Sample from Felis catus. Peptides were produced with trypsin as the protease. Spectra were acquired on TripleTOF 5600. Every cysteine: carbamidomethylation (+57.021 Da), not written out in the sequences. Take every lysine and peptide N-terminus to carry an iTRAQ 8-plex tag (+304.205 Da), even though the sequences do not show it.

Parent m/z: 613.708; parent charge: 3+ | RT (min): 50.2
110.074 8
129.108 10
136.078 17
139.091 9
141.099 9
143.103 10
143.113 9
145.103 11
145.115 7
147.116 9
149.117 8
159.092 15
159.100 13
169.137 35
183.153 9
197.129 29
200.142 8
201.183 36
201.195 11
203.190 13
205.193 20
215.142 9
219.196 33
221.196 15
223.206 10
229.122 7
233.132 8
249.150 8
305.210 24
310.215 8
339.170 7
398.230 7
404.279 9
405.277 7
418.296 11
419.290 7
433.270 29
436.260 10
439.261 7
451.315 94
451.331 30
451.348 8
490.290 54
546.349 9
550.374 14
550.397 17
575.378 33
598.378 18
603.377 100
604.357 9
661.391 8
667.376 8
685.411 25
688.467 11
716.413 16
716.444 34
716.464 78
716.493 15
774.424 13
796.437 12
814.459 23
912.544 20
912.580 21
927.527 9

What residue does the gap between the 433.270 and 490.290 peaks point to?
It works out to 57.020, which fits glycine (G) (residue mass 57.021).

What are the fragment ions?
197.129	internal-PV
305.210	whole tag
405.277	a1
433.270	b1
451.315	y1
490.290	b2
575.378	a3
598.378	y2
603.377	b3
685.411	y3
688.467	a4
716.464	b4
796.437	y4-H2O
814.459	y4
912.580	b6
927.527	y5

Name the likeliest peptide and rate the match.
QGLLPVLESFK
Confidence: confident, 99%

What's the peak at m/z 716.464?
m/z 716.464 corresponds to b4, i.e. the first 4 residues (QGLL), charge 1+.

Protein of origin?
Apolipoprotein A-I (APOA1, A0ABI7YH13), residues 289 to 299.

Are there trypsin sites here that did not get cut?
No.